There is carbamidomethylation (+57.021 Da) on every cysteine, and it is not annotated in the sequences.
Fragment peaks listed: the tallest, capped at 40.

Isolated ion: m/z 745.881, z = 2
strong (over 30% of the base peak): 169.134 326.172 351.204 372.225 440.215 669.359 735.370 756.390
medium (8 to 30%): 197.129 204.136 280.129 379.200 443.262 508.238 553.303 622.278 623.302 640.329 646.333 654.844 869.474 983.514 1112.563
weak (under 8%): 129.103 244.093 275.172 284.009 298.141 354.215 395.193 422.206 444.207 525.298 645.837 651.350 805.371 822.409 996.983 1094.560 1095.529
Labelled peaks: 204.14 (y2); 275.17 (y3); 372.23 (y4); 443.26 (y5); 669.36 (y7); 756.39 (y8); 869.47 (y9); 983.51 (y10); 1112.56 (y11); 654.84 (y13++); 280.13 (b3); 379.20 (b4); 508.24 (b5); 622.28 (b6); 735.37 (b7); 822.41 (b8); 129.10 (y1-H2O); 354.22 (y4-H2O); 651.35 (y7-H2O); 1094.56 (y11-H2O); 1095.53 (y11-NH3); 645.84 (y13-H2O++); 646.33 (y13-NH3++); 805.37 (b8-NH3); 351.20 (a4); 169.13 (internal-PV-CO); 197.13 (internal-PV); 244.09 (internal-EN); 298.14 (internal-PEA); 326.17 (internal-PVE); 395.19 (internal-PEAP); 440.22 (internal-PVEN); 444.21 (internal-ENIS); 553.30 (internal-PVENI); 640.33 (internal-PVENIS)
Plausible peptides:
* (pyro)-QAPVENISPEAPAGK (very strong)
Chemical formula: C65H103N17O23
Calculated mass: 1489.7413 Da
Share of listed intensity explained: 97%
Cleavages seen: 11 of 14
From protein: Uncharacterized protein C19orf44 (C19orf44, Q9H6X5)
Measured neutral mass: 1489.747 Da

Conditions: This sample is of Homo sapiens origin. The protein sample was treated with trypsin for digestion. Method used for fragmentation: HCD.